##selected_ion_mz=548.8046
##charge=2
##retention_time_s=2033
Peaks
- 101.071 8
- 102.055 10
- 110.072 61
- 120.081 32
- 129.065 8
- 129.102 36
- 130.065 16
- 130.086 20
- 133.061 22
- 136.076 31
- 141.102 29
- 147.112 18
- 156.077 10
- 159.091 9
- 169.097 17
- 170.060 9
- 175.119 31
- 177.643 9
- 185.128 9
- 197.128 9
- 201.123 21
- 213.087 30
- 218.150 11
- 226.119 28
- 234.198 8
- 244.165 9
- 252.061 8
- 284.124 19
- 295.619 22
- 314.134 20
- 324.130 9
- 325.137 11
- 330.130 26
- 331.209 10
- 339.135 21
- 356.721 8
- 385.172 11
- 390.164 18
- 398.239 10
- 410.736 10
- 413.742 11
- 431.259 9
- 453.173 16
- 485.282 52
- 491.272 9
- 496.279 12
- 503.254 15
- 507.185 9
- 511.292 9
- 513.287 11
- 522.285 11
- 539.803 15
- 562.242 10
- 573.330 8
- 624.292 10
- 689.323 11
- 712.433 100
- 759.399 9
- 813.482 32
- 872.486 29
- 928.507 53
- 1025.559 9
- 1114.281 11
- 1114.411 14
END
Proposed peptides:
- APDTPEVVLR 99%
Modified residues: none
Theoretical neutral mass: 1095.5924 Da
Error: +2.0 ppm
Intensity explained: 32%
Bonds covered: 5 of 9
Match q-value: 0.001
From protein: Probable unidentified antibiotic-transport ATP-binding protein ABC transporter (Rv1458c, O53149)
Position in protein: 4-13
Species: Mycobacterium tuberculosis
Neutral mass: 1095.595 Da
Order not shown by the fragments: P5-L9
Fragment annotation: 102.055 [imm E] | 141.102 [a2] | 169.097 [b2] | 175.119 [y1] | 284.124 [b3] | 314.134 [internal-PDT] | 356.721 [y6++] | 385.172 [b4] | 398.239 [y7-H2O++] | 513.287 [y9++] | 539.803 [parent-H2O++] | 712.433 [y6] | 813.482 [y7] | 928.507 [y8] | 1025.559 [y9]

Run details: Organisms in this study: Homo sapiens and Mycobacterium tuberculosis H37Rv. Sample conditions: material: exhaled breath condensate; extract: total protein, trypsin digest. For digestion, trypsin was used. Analysis was carried out on Q Exactive HF-X.